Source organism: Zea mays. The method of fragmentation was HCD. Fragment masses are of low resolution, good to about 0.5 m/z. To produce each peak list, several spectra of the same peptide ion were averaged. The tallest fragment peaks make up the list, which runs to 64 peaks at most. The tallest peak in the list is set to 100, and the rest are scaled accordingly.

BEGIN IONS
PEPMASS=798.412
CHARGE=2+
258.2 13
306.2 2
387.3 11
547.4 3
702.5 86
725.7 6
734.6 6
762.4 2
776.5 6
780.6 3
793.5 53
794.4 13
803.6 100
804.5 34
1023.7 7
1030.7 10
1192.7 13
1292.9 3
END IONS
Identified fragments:
793.5 → y6
803.6 → b7
1192.7 → b10
725.7 → b12(2+)
258.2 → y2-H2O
387.3 → y3-NH3
776.5 → y6-NH3
547.4 → a5
1292.9 → a11
794.4 → y6+i
804.5 → b7+i
Sequence: RPAHLLDPEYQEK
Reliability: 0.90
Modifications: none; Elemental formula: C71H110N20O22; Matched intensity: 69%; Residues whose order the peaks leave open: R1-D7, P8-Y10, Q11-E12